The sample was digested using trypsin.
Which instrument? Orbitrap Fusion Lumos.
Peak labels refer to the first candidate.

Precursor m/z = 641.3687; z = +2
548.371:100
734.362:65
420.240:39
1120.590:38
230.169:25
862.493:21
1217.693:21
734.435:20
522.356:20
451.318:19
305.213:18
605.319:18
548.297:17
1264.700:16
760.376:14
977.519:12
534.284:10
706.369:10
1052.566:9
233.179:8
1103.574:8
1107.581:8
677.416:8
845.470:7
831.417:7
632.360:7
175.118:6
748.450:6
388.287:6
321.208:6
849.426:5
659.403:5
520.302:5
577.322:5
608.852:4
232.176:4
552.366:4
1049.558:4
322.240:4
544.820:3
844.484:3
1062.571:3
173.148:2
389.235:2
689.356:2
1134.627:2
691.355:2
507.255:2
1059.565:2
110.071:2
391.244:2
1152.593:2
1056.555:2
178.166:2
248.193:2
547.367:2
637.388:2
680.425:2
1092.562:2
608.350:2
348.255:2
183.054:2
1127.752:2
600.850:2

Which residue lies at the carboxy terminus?
Lysine [K].

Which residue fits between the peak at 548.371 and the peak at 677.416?
Taking the difference yields 129.045, in agreement with glutamate (E), residue mass 129.043.

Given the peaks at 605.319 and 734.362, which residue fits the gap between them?
Gap: 129.043 | Match: glutamate (E) | Residue mass: 129.043

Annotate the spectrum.
y1+ at 451.32; y2+ at 548.37; y3+ at 677.42; y4+ at 748.45; b3+ at 534.28; b4+ at 605.32; b5+ at 734.36; b6+ at 831.42; y3-H2O+ at 659.40; y5-H2O+ at 845.47; a4+ at 577.32; a5+ at 706.37; p-H2O++ at 632.36; intact tag at 305.21

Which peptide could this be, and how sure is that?
(tmtpro)-GGDAEPK(tmtpro)
Posterior probability: 0.85
Could also be: n/a

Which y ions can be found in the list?
y1, y2, y3 and y4.